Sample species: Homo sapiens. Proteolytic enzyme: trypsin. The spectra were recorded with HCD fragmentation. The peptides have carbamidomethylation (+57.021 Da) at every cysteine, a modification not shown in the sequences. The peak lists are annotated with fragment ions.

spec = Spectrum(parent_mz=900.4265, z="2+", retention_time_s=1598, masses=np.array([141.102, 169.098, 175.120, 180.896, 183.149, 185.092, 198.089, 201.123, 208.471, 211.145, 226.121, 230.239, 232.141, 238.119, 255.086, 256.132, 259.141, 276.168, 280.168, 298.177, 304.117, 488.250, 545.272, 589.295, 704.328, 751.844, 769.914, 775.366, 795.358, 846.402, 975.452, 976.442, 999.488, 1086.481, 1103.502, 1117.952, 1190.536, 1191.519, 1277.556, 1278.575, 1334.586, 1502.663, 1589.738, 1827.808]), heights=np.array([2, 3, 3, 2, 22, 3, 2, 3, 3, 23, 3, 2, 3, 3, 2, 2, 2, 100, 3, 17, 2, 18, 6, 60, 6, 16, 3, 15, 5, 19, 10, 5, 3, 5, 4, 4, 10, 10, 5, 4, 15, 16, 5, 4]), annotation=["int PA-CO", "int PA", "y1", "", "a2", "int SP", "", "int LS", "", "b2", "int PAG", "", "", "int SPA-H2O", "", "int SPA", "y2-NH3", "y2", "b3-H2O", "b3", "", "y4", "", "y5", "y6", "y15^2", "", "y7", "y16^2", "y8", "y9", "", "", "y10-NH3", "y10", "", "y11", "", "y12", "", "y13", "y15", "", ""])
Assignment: PLSPAGSSQEAADTPDTR
How sure: 99%
Theoretical neutral mass: 1798.8333 Da
Precursor error: +2.8 ppm
Matched intensity: 87%
Bond coverage: 14 of 17
Species: Homo sapiens
Neutral mass: 1798.838 Da